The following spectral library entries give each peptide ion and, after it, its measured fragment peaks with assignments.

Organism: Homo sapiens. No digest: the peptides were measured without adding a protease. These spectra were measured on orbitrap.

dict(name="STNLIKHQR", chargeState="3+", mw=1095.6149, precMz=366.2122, peaks=[(120.079, 32), (129.103, 100), (130.087, 6), (134.061, 7), (136.076, 21), (143.082, 16), (147.113, 5), (155.118, 6), (160.043, 15), (161.092, 13, "a2+"), (175.119, 33, "y1+"), (183.113, 23), (189.087, 6, "b2+"), (190.050, 6), (200.140, 25), (208.043, 16), (211.072, 10), (211.108, 4), (216.099, 10), (220.623, 5, "y3++"), (222.088, 5), (226.083, 3), (226.119, 3), (226.156, 4), (228.135, 9), (231.125, 6), (232.141, 4), (234.022, 7), (244.166, 3), (266.126, 3), (270.110, 5), (273.673, 4), (275.126, 3), (286.153, 4, "y2-NH3+"), (303.178, 13, "y2+"), (306.110, 3), (311.147, 12), (315.178, 6), (321.092, 5), (331.187, 3), (338.808, 3), (349.086, 8), (360.237, 7), (397.755, 7, "y6++"), (402.747, 5), (414.246, 3), (423.211, 6, "y3-NH3+"), (435.258, 4), (435.751, 5), (440.238, 42, "y3+"), (454.776, 4, "y7++"), (546.335, 6), (551.306, 5, "y4-NH3+"), (568.333, 59, "y4+"), (661.358, 5), (664.391, 4, "y5-NH3+"), (678.370, 5), (679.305, 4), (681.418, 45, "y5+"), (691.401, 3), (730.420, 4), (732.399, 6), (794.503, 5, "y6+"), (891.522, 5, "y7-NH3+")])
Conf.: 0.99

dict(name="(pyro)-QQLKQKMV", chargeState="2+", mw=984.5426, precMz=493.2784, peaks=[(120.081, 9), (129.066, 13), (129.103, 100), (136.076, 18), (141.103, 6), (169.098, 6), (173.092, 7), (175.119, 6), (183.113, 5), (195.077, 5), (195.113, 4), (201.124, 12), (212.103, 8, "a2+"), (222.124, 4), (239.115, 3), (239.151, 14), (240.099, 22, "b2+"), (240.135, 23), (242.187, 13), (249.127, 9, "y2+"), (257.162, 7), (258.146, 3), (313.187, 4), (325.188, 3, "a3+"), (353.184, 5, "b3+"), (354.142, 7), (368.230, 4), (377.225, 5, "y3+"), (379.269, 8), (385.257, 7, "internal-KQK"), (388.201, 5, "internal-QKM"), (394.985, 3), (439.228, 3), (467.226, 7), (481.279, 5, "b4+"), (487.271, 3, "y4-H2O+"), (498.294, 6), (516.298, 3, "internal-KQKM"), (517.311, 4), (567.315, 5), (571.358, 8), (572.360, 12), (591.326, 9, "b5-H2O+"), (592.318, 5), (609.337, 20, "b5+"), (611.372, 5), (616.380, 10), (626.364, 5), (633.377, 10, "y5+"), (669.414, 16), (687.417, 15), (703.380, 3), (720.407, 4, "b6-NH3+"), (737.432, 12, "b6+"), (756.448, 11), (775.446, 5), (784.468, 12), (792.478, 32), (850.467, 16, "b7-H2O+"), (868.480, 15, "b7+"), (886.489, 9), (966.551, 3), (968.547, 4), (986.581, 3)])
Conf.: 0.99